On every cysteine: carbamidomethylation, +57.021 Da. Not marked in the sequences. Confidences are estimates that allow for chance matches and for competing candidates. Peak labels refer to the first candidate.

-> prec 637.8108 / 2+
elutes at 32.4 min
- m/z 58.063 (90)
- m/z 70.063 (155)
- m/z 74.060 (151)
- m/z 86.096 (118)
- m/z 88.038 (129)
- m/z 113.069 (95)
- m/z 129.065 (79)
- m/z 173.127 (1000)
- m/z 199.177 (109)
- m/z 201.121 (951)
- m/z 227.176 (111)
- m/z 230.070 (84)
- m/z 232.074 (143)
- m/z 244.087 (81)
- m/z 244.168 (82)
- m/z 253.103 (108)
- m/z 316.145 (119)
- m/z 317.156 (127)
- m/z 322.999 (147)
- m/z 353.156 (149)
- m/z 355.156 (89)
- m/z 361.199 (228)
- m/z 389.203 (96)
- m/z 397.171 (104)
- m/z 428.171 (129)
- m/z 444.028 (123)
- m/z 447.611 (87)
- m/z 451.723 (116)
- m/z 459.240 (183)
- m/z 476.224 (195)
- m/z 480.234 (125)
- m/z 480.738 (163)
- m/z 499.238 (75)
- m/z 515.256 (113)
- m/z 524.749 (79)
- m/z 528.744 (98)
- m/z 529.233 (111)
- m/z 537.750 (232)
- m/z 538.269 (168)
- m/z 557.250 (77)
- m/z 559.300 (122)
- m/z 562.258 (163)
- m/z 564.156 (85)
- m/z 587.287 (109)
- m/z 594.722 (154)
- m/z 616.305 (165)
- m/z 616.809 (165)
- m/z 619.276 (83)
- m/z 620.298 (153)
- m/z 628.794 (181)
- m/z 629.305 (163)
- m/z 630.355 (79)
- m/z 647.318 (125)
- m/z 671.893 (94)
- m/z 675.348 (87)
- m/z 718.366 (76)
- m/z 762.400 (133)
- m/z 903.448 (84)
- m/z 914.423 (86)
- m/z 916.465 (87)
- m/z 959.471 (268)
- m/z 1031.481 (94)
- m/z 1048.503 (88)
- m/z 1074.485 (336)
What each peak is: y2 at 361.199, y3 at 476.224, y4 at 647.318, y5 at 718.366, y7++ at 451.723, y8 at 959.471, y8++ at 480.234, y9 at 1074.485, y9++ at 537.750, y10++ at 587.287, b2 at 201.121, b3 at 316.145, b6 at 557.250, b9 at 914.423, y9-H2O++ at 528.744, y9-NH3++ at 529.233, b4-H2O at 355.156, a1 at 74.060, a2 at 173.127, parent-H2O++ at 628.794, parent-NH3++ at 629.305, Imm-P at 70.063, Imm-D at 88.038
Best match: TVDGPSAK[+43.0058]DWR
ID confidence: 60%

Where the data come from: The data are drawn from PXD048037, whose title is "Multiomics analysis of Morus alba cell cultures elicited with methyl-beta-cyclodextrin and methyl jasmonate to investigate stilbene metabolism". Species: Morus alba. Conditions of this sample: material: suspension culture cells; extract: total protein, phenol extraction, tryptic digest. Digestion was done with trypsin. Peptides were fragmented with CID and the spectra were recorded on 6550 iFunnel Q-TOF LC/MS.